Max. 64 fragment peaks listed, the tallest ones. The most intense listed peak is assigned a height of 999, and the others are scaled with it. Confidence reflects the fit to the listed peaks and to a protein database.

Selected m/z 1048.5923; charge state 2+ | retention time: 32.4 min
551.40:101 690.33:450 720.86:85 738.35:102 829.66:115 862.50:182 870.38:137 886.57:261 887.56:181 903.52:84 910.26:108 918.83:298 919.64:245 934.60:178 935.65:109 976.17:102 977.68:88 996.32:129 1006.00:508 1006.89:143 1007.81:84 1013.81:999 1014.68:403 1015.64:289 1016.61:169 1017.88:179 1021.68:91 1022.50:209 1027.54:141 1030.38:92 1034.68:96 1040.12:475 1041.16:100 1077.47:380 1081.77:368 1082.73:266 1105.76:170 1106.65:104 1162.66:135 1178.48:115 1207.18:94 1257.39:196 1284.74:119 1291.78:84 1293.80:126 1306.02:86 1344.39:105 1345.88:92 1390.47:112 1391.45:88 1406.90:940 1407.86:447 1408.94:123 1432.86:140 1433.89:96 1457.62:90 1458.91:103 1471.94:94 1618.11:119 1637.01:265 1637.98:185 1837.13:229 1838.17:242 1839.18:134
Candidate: LPAVVAINRFPLDTEAELK
Confidence: confident
PTMs: none
Intensity explained: 37%
Bonds covered: 8 of 18
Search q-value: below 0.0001
Neutral mass: 2095.170 Da
Order not fixed by the main ion series: L1-A6, N8-R9, P11-L12, T14-E15, A16-E17, L18-K19
Fragment matches:
ion	m/z
b6	551.40
y6	690.33
b9	934.60
b9 13C	935.65
y9	1015.64
y9 13C	1016.61
b10	1081.77
b10 13C	1082.73
y10	1162.66
b12	1291.78
b13	1406.90
b13 13C	1407.86
y12	1432.86
y12 13C	1433.89
b15	1637.01
b15 13C	1637.98
b17	1837.13
b17 13C	1838.17

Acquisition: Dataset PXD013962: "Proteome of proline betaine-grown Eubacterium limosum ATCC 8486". The sample derives from Eubacterium limosum. Conditions of this sample: strain: ATCC 8486; material: cells; medium: defined medium with 50 mM proline betaine; treatment: growth substrate proline betaine. Proteolytic enzyme: trypsin. Tandem mass spectra were obtained on Orbitrap Fusion. Fragment masses are of low resolution, good to about 0.5 m/z.